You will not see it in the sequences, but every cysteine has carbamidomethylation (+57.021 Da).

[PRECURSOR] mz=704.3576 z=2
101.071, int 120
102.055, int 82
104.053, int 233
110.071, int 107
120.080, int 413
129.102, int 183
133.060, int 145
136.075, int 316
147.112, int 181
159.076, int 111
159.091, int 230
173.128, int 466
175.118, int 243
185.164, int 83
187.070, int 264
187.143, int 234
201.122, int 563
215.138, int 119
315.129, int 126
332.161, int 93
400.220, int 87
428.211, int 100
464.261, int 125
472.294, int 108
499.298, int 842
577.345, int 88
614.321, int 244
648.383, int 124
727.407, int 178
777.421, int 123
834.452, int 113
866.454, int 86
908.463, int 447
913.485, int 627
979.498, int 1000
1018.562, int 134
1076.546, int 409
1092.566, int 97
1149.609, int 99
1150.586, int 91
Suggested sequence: SLMYWLDPNLR
Assignment confidence: very high, 99%
Explained intensity: 47%
Bond coverage: 7 of 10
Protein's organism: Homo sapiens
Order not fixed by the main ion series: S1-L2, P8-L10
Matched peaks:
y1	175.12
y4	499.30
y5	614.32
y6	727.41
y7	913.49
y8	1076.55
b2	201.12
b3	332.16
a2	173.13
imm. M	104.05
imm. Y	136.08
imm. W	159.09

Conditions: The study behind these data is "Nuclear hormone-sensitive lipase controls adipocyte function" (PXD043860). The analysed material came from Homo sapiens. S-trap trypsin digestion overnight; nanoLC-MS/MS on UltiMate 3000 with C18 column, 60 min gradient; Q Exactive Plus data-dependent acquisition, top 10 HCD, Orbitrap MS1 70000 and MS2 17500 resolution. The protease here was trypsin. Note that fragments of known charge are reported as if singly charged.